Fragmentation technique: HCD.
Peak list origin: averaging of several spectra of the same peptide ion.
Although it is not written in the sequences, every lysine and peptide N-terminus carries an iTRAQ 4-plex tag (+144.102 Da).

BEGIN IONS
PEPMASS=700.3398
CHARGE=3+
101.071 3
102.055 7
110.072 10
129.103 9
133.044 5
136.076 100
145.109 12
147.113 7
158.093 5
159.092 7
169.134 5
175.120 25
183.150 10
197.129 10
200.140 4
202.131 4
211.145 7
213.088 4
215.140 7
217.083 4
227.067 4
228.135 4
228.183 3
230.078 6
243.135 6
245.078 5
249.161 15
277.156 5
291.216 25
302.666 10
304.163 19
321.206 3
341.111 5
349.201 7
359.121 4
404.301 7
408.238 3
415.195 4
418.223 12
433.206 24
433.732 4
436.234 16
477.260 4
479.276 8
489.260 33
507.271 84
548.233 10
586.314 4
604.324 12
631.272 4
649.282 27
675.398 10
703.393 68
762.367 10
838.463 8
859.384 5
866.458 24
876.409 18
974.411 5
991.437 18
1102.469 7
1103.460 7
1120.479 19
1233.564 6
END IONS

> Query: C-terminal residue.
The residue is arginine (R).

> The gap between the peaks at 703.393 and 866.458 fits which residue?
It works out to 163.065, which fits tyrosine (Y) (residue mass 163.063).

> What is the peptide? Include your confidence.
GFSAPVYIEDNLTDEER
Assignment confidence: 0.99

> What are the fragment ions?
imm(Y) 136.08
b4 507.27
b6 703.39
b4-H2O 489.26
y5 649.28
y1 175.12
b7 866.46
y3 433.21
y2 304.16
y9 1120.48
y8 991.44
y7 876.41
b3 436.23
internal YI-CO 249.16
tag ion 145.11
b3-H2O 418.22
b5 604.32
a6 675.40
y4 548.23
internal PV 197.13
y6 762.37
a7 838.46
a4 479.28
y9-NH3 1103.46
b2 349.20
internal LT 215.14
imm(E) 102.06
y9-H2O 1102.47
internal IE 243.14
y10 1233.56
internal DN 230.08
internal EDN-H2O 341.11
internal PV-CO 169.13
y1-NH3 158.09
y7-NH3 859.38
y8-NH3 974.41
internal YI 277.16
internal ED 245.08
y3-H2O 415.20
internal NL 228.14
internal TD 217.08
y5-H2O 631.27
internal EDN 359.12
internal NL-CO 200.14
b5-H2O 586.31
b1 202.13
internal ED-H2O 227.07
a2 321.21
a3 408.24

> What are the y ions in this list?
y1, y2, y3, y4, y5, y6, y7, y8, y9 and y10.

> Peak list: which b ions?
b1, b2, b3, b4, b5, b6 and b7.